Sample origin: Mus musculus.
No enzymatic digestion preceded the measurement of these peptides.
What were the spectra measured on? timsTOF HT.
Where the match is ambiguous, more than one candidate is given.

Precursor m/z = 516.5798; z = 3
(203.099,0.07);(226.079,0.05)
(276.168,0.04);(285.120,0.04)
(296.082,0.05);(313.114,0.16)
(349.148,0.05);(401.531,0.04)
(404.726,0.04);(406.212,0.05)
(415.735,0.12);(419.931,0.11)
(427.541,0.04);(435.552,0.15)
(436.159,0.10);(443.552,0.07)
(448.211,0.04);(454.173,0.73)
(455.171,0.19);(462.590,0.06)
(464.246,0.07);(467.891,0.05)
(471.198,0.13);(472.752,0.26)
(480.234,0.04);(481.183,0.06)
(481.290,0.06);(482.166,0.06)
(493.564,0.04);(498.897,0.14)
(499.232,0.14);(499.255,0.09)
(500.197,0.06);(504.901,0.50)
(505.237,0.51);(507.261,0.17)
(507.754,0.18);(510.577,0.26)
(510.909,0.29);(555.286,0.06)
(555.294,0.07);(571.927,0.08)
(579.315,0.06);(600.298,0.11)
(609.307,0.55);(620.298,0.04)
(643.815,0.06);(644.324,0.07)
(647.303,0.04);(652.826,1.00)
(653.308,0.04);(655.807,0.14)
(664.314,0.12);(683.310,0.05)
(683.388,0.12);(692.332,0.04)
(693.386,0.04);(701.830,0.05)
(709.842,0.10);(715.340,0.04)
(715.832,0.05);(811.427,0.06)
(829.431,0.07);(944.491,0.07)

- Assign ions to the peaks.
  203.099 y2 +PS | 555.286 y5 +SKH | 683.388 y6 +K | 415.735 y7(2+) +F | 944.491 y8 +N | 472.752 y8(2+) | 609.307 y10(2+) +WS | 652.826 y11(2+) +S | 435.552 y11(3+) | 709.842 y12(2+) +N | 464.246 y8-NH3(2+) | 507.261 y9-H2O(2+) | 507.754 y9-NH3(2+) | 600.298 y10-H2O(2+) | 643.815 y11-H2O(2+) | 226.079 b2-H2O | 313.114 b3-H2O | 664.314 b11-H2O(2+) | 510.577 prec-H2O(3+) | 510.909 prec-NH3(3+) | 276.168 int FK | 349.148 int SNF | 481.290 int KSKH

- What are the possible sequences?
  ENSWSNFKSKHPS - 99%